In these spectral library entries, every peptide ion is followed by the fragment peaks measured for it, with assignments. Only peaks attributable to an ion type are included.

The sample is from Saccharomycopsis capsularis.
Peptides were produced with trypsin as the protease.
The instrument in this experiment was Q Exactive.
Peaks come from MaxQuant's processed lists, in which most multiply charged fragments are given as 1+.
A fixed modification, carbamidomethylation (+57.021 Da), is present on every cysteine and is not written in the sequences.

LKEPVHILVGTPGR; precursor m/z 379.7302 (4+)
[
110.071 ... 54 H immonium;
112.087 ... 4 R-NH3 immonium;
131.082 ... 4 int(GT-CO);
155.081 ... 5 int(PG);
158.092 ... 11 y1-NH3;
159.077 ... 3 int(GT);
165.100 ... 54 y3^2;
175.118 ... 65 y1;
215.114 ... 6 y2-NH3;
223.155 ... 5 int(HI-CO);
232.139 ... 38 y2;
235.129 ... 4 y5-H2O^2;
237.134 ... 3 int(VH);
242.186 ... 5 b2;
251.149 ... 5 int(HI);
312.166 ... 7 y3-NH3;
329.192 ... 100 y3;
334.187 ... 4 int(PVH);
447.270 ... 4 int(PVHI);
469.250 ... 19 y5-H2O;
560.349 ... 4 int(PVHIL);
568.316 ... 12 y6-H2O;
681.399 ... 3 y7-H2O;
704.407 ... 41 b6;
789.497 ... 13 a7;
817.488 ... 22 b7;
930.572 ... 11 b8
]
Confidence: very high

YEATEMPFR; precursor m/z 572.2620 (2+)
[
102.055 ... 10 E immonium;
104.053 ... 35 M immonium;
120.081 ... 11 F immonium;
136.076 ... 100 Y immonium;
175.119 ... 21 y1;
265.118 ... 58 a2;
293.112 ... 29 b2;
402.213 ... 9 y3-NH3;
419.240 ... 8 y3;
550.280 ... 16 y4;
679.325 ... 7 y5;
780.362 ... 20 y6;
851.411 ... 40 y7;
980.448 ... 6 y8
]
Confidence: very high

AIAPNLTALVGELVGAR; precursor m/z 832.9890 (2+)
[
157.133 ... 38 a2;
175.118 ... 59 y1;
185.129 ... 100 b2;
701.387 ... 99 y7;
800.458 ... 74 y8;
913.538 ... 51 y9;
984.571 ... 57 y10;
1085.617 ... 56 y11;
1409.796 ... 28 y14
]
Confidence: very high